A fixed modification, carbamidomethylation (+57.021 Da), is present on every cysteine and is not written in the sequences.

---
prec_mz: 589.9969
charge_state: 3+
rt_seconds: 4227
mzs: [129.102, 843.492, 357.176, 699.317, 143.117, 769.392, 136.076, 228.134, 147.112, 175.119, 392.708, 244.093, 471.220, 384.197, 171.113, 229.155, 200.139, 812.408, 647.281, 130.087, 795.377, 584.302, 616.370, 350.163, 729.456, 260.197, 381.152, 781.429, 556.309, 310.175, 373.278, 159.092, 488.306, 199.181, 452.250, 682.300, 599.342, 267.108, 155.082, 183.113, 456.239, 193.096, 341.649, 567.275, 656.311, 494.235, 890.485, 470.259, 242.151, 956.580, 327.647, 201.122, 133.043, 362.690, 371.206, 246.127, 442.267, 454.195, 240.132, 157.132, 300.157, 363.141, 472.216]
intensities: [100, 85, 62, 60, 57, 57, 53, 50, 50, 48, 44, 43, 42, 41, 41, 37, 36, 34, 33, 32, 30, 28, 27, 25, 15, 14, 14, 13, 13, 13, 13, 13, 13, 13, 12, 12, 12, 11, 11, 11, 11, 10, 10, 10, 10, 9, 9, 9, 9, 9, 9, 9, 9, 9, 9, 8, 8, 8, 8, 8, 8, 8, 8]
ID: FK[Carbamyl]HENIINIQDIIK
Match probability: 0.80
Other contenders: [Carbamyl]-FKHENIINIQDIIK (confidence 0.05)
The site of the modification is ambiguous.
Source protein: Mitogen-activated protein kinase (DPMN_007746, A0A9D4MWR7)
Neutral mass: 1766.969 Da
Labelled peaks (first sequence): {"147.112": "y1", "260.197": "y2", "373.278": "y3", "488.306": "y4", "616.370": "y5", "729.456": "y6", "843.492": "y7", "956.580": "y8", "456.239": "b3", "699.317": "b5", "350.163": "b5++", "812.408": "b6", "129.102": "y1-H2O", "130.087": "y1-NH3", "599.342": "y5-NH3", "567.275": "b4-H2O", "682.300": "b5-NH3", "341.649": "b5-NH3++", "795.377": "b6-NH3", "357.176": "internal-ENI", "363.141": "internal-HEN-H2O", "381.152": "internal-HEN", "470.259": "internal-ENII", "471.220": "internal-NIQD", "494.235": "internal-HENI"}

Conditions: The analysed material came from Dreissena polymorpha. The protein sample was treated with trypsin for digestion. What were the spectra measured on? Q Exactive HF.